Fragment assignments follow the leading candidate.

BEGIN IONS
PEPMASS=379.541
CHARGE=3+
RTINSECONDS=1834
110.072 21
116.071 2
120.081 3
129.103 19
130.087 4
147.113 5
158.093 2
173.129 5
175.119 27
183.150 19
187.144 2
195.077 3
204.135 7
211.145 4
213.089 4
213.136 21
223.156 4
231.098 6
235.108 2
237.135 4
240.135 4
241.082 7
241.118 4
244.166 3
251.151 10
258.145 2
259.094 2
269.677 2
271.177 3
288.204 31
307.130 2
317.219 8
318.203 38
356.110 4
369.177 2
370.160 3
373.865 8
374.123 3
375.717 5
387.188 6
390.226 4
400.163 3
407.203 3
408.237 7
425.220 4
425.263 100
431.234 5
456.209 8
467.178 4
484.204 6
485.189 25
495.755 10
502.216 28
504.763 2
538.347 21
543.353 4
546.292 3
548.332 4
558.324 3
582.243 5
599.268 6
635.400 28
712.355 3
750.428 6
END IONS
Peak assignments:
mz,ion
175.119,y1
288.204,y2
425.263,y3
213.136,y3 2+
538.347,y4
269.677,y4 2+
635.400,y5
318.203,y5 2+
750.428,y6
375.717,y6 2+
504.763,y8 2+
258.145,b2
387.188,b3
502.216,b4
599.268,b5
712.355,b6
158.093,y1-NH3
271.177,y2-NH3
408.237,y3-NH3
431.234,y7-H2O 2+
495.755,y8-H2O 2+
240.135,b2-H2O
241.118,b2-NH3
369.177,b3-H2O
370.160,b3-NH3
484.204,b4-H2O
485.189,b4-NH3
582.243,b5-NH3
373.865,precursor-NH3 3+
183.150,PI-CO internal
211.145,PI internal
213.089,DP internal
223.156,IH-CO internal
231.098,EE-CO internal
241.082,EE-H2O internal
251.151,IH internal
259.094,EE internal
356.110,EED-H2O internal
374.123,EED internal
110.072,immonium H
Candidates:
  KEEDPIHLR | 99%
PTMs: none
Chemical formula: C49H81N15O16
Calculated mass: 1135.5986 Da
Bonds covered: 8 of 8
Observed mass: 1135.601 Da
Order not fixed by the main ion series: none

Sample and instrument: Sampled organism(s): Homo sapiens. Fragmentation mode: HCD.